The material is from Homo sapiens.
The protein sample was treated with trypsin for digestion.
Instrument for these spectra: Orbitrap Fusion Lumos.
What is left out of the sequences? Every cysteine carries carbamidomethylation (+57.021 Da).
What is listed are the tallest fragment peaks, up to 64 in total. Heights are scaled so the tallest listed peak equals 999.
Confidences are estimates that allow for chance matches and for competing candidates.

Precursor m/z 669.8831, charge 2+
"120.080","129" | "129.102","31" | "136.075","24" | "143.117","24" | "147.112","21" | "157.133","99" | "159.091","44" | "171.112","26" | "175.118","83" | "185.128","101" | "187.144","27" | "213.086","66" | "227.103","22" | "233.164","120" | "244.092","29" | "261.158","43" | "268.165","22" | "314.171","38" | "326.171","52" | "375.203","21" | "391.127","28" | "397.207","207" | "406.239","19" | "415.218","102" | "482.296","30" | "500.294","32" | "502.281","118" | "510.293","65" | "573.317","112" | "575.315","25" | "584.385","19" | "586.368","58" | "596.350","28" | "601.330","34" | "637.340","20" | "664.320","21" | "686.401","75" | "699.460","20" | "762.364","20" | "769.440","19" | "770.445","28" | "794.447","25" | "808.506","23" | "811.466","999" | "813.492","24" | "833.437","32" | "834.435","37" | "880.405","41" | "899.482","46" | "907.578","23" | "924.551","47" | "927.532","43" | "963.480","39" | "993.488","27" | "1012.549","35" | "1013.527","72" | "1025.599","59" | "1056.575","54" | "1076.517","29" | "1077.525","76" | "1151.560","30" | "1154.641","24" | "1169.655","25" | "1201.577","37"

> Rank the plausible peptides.
ALETIPITPVER (99%)

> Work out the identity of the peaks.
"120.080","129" [n/a] | "129.102","31" [n/a] | "136.075","24" [n/a] | "143.117","24" [n/a] | "147.112","21" [n/a] | "157.133","99" [a2] | "159.091","44" [n/a] | "171.112","26" [n/a] | "175.118","83" [y1] | "185.128","101" [b2] | "187.144","27" [n/a] | "213.086","66" [n/a] | "227.103","22" [n/a] | "233.164","120" [n/a] | "244.092","29" [n/a] | "261.158","43" [n/a] | "268.165","22" [n/a] | "314.171","38" [b3] | "326.171","52" [internal-PVE] | "375.203","21" [n/a] | "391.127","28" [n/a] | "397.207","207" [b4-H2O] | "406.239","19" [y7 2+] | "415.218","102" [b4] | "482.296","30" [n/a] | "500.294","32" [n/a] | "502.281","118" [n/a] | "510.293","65" [b5-H2O] | "573.317","112" [n/a] | "575.315","25" [n/a] | "584.385","19" [n/a] | "586.368","58" [n/a] | "596.350","28" [n/a] | "601.330","34" [y5] | "637.340","20" [n/a] | "664.320","21" [n/a] | "686.401","75" [n/a] | "699.460","20" [n/a] | "762.364","20" [n/a] | "769.440","19" [n/a] | "770.445","28" [n/a] | "794.447","25" [y7-NH3] | "808.506","23" [n/a] | "811.466","999" [y7] | "813.492","24" [n/a] | "833.437","32" [n/a] | "834.435","37" [n/a] | "880.405","41" [n/a] | "899.482","46" [n/a] | "907.578","23" [n/a] | "924.551","47" [y8] | "927.532","43" [n/a] | "963.480","39" [n/a] | "993.488","27" [n/a] | "1012.549","35" [n/a] | "1013.527","72" [n/a] | "1025.599","59" [y9] | "1056.575","54" [n/a] | "1076.517","29" [n/a] | "1077.525","76" [n/a] | "1151.560","30" [n/a] | "1154.641","24" [y10] | "1169.655","25" [n/a] | "1201.577","37" [n/a]
Likely interfering peptide: FLNEM(+15.99)IAPVMR/2 at m/z 668.84, with b2 261.158, b3 375.203, y4 502.281, y5 573.317, y6 686.401, y7 833.437, y9 1076.517